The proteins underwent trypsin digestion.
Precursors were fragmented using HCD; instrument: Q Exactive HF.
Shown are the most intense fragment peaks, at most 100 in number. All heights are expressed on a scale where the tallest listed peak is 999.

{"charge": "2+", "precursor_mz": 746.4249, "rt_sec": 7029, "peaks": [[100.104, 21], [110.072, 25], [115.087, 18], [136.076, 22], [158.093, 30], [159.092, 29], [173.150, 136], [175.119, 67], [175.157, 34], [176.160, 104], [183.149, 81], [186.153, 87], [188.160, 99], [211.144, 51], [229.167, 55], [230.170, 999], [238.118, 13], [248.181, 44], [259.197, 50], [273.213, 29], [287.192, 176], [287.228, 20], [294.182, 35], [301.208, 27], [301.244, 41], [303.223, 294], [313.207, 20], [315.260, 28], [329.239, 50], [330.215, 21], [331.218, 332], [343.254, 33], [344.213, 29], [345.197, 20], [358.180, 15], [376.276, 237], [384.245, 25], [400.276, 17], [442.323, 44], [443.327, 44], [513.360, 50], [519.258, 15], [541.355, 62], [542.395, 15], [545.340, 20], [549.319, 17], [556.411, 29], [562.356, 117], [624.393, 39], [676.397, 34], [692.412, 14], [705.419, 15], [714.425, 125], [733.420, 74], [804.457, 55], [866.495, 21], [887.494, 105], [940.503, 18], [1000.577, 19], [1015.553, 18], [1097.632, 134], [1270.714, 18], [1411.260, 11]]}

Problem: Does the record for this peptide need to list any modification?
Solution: Yes, the following: a TMT 6/10/11-plex tag on the N-terminus, oxidation on M4 and a TMT 6/10/11-plex tag on K9.

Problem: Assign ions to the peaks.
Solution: 376.276 -> y1 +K[TMT6plex] | 562.356 -> y2 +W | 676.397 -> y3 +N | 733.420 -> y4 +G | 804.457 -> y5 +A | 331.218 -> b1 +[TMT6plex]-T | 541.355 -> b3 +PL | 887.494 -> y6-CH4SO | 1000.577 -> y7-CH4SO | 1097.632 -> y8-CH4SO | 624.393 -> b4-CH4SO | 866.495 -> b7-CH4SO | 303.223 -> a1 | 400.276 -> a2 | 513.360 -> a3 | 714.425 -> precursor-CH4SO++ | 358.180 -> PLM[Oxidation] internal | 159.092 -> Imm-W | 230.170 -> whole tag

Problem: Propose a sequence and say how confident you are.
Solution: [TMT6plex]-TPLM[Oxidation]AGNWK[TMT6plex]
Est. probability: 0.99

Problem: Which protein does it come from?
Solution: Triosephosphate isomerase (TIM, R1CNI7), residues 4 to 12.

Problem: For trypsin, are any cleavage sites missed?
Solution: No site was missed.

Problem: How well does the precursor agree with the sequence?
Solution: Theoretical m/z = 746.4233, thus error = +2.1 ppm.